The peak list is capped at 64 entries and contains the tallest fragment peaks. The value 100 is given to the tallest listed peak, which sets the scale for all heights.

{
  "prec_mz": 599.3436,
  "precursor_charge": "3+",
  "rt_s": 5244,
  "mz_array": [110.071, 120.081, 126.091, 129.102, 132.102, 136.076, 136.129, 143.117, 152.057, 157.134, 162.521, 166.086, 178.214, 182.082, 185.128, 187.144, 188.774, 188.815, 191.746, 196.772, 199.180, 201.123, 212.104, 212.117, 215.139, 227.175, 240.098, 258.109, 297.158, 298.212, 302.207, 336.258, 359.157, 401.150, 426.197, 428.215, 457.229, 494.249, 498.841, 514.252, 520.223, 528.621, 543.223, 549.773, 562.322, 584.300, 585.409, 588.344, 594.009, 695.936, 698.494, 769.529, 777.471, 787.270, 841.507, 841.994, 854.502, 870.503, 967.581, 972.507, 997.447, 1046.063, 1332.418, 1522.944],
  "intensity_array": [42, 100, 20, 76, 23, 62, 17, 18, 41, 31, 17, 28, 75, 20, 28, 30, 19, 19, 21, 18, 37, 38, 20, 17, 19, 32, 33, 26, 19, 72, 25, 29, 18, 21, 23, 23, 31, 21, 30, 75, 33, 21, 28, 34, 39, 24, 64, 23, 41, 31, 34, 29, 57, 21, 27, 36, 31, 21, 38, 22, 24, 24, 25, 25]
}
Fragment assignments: {"b8^2+": 514.252, "int(LAL)": 298.212, "y5": 585.409, "immonium Y": 136.076, "y13^2+": 777.471, "immonium H": 110.071, "y14^2+": 841.994, "b9^2+": 549.773, "y6": 698.494, "y12^2+": 695.936, "b7^2+": 457.229, "y7": 769.529, "y1": 132.102}
ID: [Acetyl]-AEYTRLHNALALIRL
Reliability: secure, 99%
Next best: none in contention
PTMs: acetylation on the N-terminus | Molecular formula: C81H134N24O22 | Theoretical neutral mass: 1795.0105 Da | Intensity explained: 29% | Backbone bonds with an ion: 8 of 14 | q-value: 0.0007 | Source protein: Peroxisomal bifunctional enzyme (EHHADH, Q08426) | Protein positions: 2-16 | Observed mass: 1795.009 Da | Residues whose order the peaks leave open: T4-H7, A11-R14

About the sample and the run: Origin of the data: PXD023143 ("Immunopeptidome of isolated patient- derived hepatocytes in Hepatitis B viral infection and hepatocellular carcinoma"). This sample is of Homo sapiens origin. Recorded for this sample: extract: HLA-I bound peptides (immunoprecipitation). The peptides went into the measurement without being digested by a protease. Acquisition: HCD on Orbitrap Fusion Lumos.